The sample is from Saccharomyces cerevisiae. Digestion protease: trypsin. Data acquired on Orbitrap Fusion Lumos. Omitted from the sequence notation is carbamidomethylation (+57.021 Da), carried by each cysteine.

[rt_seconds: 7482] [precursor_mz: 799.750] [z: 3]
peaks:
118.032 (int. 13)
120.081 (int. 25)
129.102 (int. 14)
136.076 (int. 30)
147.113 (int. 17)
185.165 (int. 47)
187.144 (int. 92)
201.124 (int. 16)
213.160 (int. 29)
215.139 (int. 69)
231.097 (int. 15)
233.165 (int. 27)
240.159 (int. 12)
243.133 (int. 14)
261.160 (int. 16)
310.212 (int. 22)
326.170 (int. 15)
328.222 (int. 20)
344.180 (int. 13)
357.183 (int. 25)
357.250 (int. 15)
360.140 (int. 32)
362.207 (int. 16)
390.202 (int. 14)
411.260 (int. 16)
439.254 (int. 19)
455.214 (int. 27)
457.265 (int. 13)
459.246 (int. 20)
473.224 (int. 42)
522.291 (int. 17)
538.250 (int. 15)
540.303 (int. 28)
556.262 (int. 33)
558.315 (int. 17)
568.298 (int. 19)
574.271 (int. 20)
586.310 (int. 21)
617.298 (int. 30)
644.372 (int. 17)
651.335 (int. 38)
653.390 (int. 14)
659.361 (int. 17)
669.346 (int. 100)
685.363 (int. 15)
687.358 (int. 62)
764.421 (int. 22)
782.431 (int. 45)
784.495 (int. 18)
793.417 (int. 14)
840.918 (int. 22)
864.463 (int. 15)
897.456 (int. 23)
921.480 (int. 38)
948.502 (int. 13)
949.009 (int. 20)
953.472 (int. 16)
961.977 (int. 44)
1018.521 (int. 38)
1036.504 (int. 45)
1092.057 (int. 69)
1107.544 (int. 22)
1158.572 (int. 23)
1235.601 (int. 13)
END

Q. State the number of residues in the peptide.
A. 20 residues.

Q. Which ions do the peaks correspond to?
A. 120.081 is immonium F; 129.102 is y1-H2O; 147.113 is y1; 187.144 is a2; 215.139 is b2; 357.250 is y3; 362.207 is b3; 390.202 is internal-FIE; 840.918 is y14++; 897.456 is y15++; 953.472 is y16-NH3++; 961.977 is y16++; 1018.521 is y17++; 1092.057 is y18++; 1158.572 is y10

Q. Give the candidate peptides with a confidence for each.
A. TLFIELFDFINKNDENSPLK
ID confidence: 99%

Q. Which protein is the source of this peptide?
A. THO complex subunit 2 (THO2, P53552), residues 63 to 82.